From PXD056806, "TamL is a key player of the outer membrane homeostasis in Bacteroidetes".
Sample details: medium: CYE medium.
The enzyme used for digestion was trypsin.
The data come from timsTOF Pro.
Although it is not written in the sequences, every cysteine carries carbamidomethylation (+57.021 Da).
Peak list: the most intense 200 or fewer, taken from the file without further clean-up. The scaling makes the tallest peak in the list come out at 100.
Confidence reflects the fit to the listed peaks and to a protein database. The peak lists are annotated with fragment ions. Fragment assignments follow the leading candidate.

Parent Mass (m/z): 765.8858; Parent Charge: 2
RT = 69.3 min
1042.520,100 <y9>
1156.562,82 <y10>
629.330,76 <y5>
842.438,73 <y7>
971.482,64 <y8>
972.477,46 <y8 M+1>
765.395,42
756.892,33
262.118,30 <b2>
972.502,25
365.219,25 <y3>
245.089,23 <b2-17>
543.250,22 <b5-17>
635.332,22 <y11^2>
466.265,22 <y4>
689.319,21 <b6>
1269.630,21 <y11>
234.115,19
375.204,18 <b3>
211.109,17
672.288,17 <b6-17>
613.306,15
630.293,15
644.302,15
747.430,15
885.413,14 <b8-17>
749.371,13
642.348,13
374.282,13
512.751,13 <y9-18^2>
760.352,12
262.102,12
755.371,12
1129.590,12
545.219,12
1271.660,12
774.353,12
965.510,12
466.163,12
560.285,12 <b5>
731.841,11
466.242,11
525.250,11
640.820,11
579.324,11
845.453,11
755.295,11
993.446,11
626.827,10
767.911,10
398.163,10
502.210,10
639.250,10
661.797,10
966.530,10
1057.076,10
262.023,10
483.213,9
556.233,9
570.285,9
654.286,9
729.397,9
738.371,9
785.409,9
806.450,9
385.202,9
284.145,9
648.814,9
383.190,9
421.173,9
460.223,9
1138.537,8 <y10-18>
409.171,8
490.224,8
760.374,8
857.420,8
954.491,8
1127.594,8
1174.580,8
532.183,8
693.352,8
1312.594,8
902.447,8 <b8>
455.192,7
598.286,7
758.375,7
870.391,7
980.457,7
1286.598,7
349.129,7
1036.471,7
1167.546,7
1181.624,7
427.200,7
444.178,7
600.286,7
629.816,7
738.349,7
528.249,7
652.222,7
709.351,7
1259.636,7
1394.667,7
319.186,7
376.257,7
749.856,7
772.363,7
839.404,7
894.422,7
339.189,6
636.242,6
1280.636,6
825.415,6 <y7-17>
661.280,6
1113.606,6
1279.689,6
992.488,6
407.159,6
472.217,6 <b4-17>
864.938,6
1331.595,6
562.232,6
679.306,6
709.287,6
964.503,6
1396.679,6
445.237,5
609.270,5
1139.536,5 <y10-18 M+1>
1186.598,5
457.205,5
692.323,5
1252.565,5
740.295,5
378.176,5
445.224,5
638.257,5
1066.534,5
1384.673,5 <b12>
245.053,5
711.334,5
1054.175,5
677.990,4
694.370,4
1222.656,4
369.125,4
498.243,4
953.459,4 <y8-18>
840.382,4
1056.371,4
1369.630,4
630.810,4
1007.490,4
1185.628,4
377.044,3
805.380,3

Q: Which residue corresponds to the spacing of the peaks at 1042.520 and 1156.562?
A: Measured gap 114.042 versus residue mass 114.043: a match to asparagine (N).

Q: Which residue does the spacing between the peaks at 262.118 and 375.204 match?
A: Here the gap is 113.086, a match for leucine or isoleucine (L/I) with its residue mass of 113.084.

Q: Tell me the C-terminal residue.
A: That is lysine (K).

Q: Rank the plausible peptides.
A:
* FNLNAENVYTFAK (confident, 99%)

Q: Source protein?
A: SusC/RagA family TonB-linked outer membrane protein (BKM63_11210, A0A1J7BU03), residues 1159 to 1171.